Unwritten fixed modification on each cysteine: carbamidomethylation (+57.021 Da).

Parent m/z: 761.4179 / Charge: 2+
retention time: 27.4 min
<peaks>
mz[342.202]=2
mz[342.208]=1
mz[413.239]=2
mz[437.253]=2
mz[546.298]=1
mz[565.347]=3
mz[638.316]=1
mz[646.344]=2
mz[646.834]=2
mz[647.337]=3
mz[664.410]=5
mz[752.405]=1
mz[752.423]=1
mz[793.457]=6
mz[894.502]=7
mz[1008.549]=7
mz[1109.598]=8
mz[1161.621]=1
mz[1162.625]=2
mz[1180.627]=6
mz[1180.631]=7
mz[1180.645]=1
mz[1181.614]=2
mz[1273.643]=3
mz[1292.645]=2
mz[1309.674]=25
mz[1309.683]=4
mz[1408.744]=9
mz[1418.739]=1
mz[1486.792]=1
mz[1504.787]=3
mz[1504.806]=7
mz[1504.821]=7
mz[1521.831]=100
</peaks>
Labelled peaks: y(3) at 437.253, y(4) at 565.347, y(5) at 664.410, y(6) at 793.457, y(7) at 894.502, y(8) at 1008.549, y(9) at 1109.598, y(10) at 1180.631, y(11) at 1309.674, y(12) at 1408.744, b(3) at 342.202, b(4) at 413.239, y(9)-H2O^2 at 546.298, y(10)-H2O at 1162.625, y(11)-NH3 at 1292.645, y(11)-H2O^2 at 646.344, y(11)-NH3^2 at 646.834, precursor-H2O^2 at 752.405, precursor at 1521.831, y(11)-NH3^2 13C at 647.337
Suggested sequence: LVEATNTEVKVYR
Reliability: 0.99
Formula: C67H112N18O22
Monoisotopic mass: 1520.8199 Da
Error: +0.9 ppm
Share of listed intensity explained: 83%
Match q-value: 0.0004
Specificity: one end was not made by the enzyme

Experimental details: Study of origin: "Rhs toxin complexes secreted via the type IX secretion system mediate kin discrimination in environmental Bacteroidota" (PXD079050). The sample analysed here came from Chryseobacterium nematophagum. The sample: material: culture supernatant (secreted proteins); genotype: wild type; time: overnight culture; extract: TCA precipitation. Protease: trypsin. Acquisition was done on timsTOF HT.